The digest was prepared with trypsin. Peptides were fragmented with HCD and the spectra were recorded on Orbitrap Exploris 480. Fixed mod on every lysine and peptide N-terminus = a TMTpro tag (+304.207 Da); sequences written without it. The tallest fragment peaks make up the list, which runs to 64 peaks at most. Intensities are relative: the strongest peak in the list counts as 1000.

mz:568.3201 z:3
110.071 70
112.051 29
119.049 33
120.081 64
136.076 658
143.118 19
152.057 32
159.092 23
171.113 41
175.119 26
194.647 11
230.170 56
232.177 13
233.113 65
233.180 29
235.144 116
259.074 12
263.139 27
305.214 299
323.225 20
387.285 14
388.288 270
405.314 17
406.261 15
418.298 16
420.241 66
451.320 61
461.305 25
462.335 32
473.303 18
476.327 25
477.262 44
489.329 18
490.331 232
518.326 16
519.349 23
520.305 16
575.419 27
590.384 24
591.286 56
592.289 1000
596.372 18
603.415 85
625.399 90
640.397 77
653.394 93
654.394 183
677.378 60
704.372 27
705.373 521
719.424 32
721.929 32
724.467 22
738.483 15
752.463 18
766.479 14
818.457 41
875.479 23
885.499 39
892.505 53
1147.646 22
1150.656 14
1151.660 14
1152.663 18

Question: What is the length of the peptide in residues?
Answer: A total of 10 residues.

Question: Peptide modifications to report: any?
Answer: No modification to report.

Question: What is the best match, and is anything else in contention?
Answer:
- DGDILGKYVD [near certain, 99%]

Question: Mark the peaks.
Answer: {"233.113": "y2", "885.499": "y5", "420.241": "b1", "477.262": "b2", "592.289": "b3", "705.373": "b4", "818.457": "b5", "875.479": "b6", "654.394": "b7++", "677.378": "a4", "143.118": "int. LG-CO", "171.113": "int. LG", "235.144": "int. YV-CO", "263.139": "int. YV", "462.335": "int. GK-CO", "490.331": "int. GK", "596.372": "int. KY", "603.415": "int. LGK", "653.394": "int. GKY", "752.463": "int. GKYV", "766.479": "int. LGKY", "136.076": "imm(Y)", "305.214": "tag ion"}

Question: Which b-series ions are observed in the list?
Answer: b1, b2, b3, b4, b5, b6 and b7.

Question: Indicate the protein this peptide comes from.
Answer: 10 kDa heat shock protein, mitochondrial (HSPE1, P61604), residues 93 to 102.

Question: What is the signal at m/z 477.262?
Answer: Peak m/z 477.262 -> b2: the first 2 residues (DG), charge 1+.